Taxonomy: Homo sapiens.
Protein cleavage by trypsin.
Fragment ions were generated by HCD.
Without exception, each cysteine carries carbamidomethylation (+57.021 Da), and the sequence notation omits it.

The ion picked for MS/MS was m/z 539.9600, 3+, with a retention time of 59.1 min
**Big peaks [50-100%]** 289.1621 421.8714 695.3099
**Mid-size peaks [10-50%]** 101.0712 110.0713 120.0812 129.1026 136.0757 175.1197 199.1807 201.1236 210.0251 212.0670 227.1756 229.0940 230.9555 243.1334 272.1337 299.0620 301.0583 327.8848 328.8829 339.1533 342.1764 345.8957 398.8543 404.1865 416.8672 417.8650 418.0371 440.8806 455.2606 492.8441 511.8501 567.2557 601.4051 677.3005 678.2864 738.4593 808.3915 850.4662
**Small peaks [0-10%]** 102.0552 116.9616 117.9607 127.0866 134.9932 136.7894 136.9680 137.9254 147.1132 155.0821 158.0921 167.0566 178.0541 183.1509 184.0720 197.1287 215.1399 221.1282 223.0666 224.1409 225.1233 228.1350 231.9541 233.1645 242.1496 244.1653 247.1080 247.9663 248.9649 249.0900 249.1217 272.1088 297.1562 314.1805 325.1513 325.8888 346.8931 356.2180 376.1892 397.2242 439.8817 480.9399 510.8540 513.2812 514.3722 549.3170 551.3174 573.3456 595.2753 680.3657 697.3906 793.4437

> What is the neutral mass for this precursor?
A neutral mass of 1616.858 Da follows from (m/z − 1.00728) × 3.

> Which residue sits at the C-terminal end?
R (arginine).

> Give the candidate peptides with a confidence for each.
NNILLELIQYDNR, confident

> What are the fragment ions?
imm. Q at 101.0712; imm. E at 102.0552; imm. Y at 136.0757; y1-NH3 at 158.0921; y1 at 175.1197; internal-IL-CO at 199.1807; b2-NH3 at 212.0670; internal-LE-CO at 215.1399; internal-LE-H2O at 225.1233; internal-IL at 227.1756; internal-NI at 228.1350; b2 at 229.0940; internal-IQ at 242.1496; internal-LE at 243.1334; y2-NH3 at 272.1337; y2 at 289.1621; a3 at 314.1805; b3-NH3 at 325.1513; y5-H2O++ at 339.1533; b3 at 342.1764; internal-LLE at 356.2180; y3 at 404.1865; b4 at 455.2606; b5-NH3 at 551.3174; y4 at 567.2557; y5-H2O at 677.3005; y5-NH3 at 678.2864; b6-NH3 at 680.3657; y5 at 695.3099; b6 at 697.3906; b7-NH3 at 793.4437; y6 at 808.3915

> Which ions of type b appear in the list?
b2, b3, b4 and b6.